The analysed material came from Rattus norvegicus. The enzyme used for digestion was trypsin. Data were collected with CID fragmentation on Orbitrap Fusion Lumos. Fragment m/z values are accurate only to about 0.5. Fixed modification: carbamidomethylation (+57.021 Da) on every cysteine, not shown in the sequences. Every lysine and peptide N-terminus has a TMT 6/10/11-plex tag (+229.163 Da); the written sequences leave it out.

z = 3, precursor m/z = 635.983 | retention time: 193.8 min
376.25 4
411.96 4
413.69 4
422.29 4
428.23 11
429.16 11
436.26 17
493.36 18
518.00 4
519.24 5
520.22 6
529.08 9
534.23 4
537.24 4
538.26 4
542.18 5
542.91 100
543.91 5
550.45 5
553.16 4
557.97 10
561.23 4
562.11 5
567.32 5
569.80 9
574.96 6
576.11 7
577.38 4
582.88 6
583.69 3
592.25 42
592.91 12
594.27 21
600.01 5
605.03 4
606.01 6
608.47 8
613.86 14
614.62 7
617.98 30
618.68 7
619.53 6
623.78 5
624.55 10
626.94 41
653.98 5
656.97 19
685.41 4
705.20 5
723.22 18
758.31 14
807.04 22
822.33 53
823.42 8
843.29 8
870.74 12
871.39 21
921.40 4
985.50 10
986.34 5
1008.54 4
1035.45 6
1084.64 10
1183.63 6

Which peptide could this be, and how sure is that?
1. LGEDNINVVEGNEQF (almost certain, 99%)

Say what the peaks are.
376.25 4 none
411.96 4 none
413.69 4 none
422.29 4 none
428.23 11 none
429.16 11 none
436.26 17 b6^2
493.36 18 b7^2
518.00 4 none
519.24 5 y4-H2O
520.22 6 none
529.08 9 none
534.23 4 none
537.24 4 y4
538.26 4 none
542.18 5 none
542.91 100 b8^2
543.91 5 none
550.45 5 none
553.16 4 none
557.97 10 none
561.23 4 none
562.11 5 none
567.32 5 none
569.80 9 none
574.96 6 none
576.11 7 none
577.38 4 none
582.88 6 none
583.69 3 none
592.25 42 b9^2
592.91 12 none
594.27 21 y5
600.01 5 none
605.03 4 none
606.01 6 none
608.47 8 none
613.86 14 none
614.62 7 none
617.98 30 none
618.68 7 none
619.53 6 none
623.78 5 none
624.55 10 none
626.94 41 none
653.98 5 none
656.97 19 b10^2
685.41 4 b11^2
705.20 5 y6-H2O
723.22 18 y6
758.31 14 b5
807.04 22 b13^2
822.33 53 y7
823.42 8 y7 M+1
843.29 8 none
870.74 12 b14^2
871.39 21 b6
921.40 4 y8
985.50 10 b7
986.34 5 b7 M+1
1008.54 4 none
1035.45 6 y9
1084.64 10 b8
1183.63 6 b9

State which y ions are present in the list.
y4, y5, y6, y7, y8 and y9.